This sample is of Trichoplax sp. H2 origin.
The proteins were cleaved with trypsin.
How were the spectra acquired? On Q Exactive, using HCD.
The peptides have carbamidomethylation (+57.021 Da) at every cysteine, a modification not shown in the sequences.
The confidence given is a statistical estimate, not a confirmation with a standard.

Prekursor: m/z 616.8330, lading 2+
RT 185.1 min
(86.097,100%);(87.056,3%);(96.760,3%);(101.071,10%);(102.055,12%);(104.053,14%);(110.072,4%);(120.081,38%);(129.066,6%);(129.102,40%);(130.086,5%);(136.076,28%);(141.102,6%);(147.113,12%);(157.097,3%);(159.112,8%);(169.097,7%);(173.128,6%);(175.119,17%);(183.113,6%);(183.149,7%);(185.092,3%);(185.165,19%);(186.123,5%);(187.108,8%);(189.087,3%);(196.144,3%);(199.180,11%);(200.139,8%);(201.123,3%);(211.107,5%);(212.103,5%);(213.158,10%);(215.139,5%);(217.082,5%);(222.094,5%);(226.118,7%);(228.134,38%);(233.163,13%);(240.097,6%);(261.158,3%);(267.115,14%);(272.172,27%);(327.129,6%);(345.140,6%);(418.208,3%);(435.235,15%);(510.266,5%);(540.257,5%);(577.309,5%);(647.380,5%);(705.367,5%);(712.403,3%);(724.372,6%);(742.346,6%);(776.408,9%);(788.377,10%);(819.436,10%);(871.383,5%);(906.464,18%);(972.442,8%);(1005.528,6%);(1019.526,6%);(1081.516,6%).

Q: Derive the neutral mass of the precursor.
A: It is 1231.651 Da, since (m/z − 1.00728) × 2 gives that value.

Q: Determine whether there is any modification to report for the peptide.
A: The answer is no.

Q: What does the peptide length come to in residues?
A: A total of 11 residues.

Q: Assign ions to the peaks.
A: 175.119 is y1 | 435.235 is y3 | 647.380 is y5 | 819.436 is y7 | 906.464 is y8 | 1005.528 is y9 | 228.134 is b2 | 418.208 is y3-NH3 | 211.107 is b2-NH3 | 200.139 is a2 | 86.097 is L/I immonium | 87.056 is N immonium | 136.076 is Y immonium

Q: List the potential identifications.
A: LNVSGDLVPYR, probability 99%

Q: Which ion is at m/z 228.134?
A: m/z 228.134 is identified as b2, representing the first 2 residues (LN), charge 1+.

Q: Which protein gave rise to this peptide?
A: EF-hand domain-containing protein (TRIADDRAFT_54259, B3RRJ3, Trichoplax adhaerens), residues 1164 to 1174.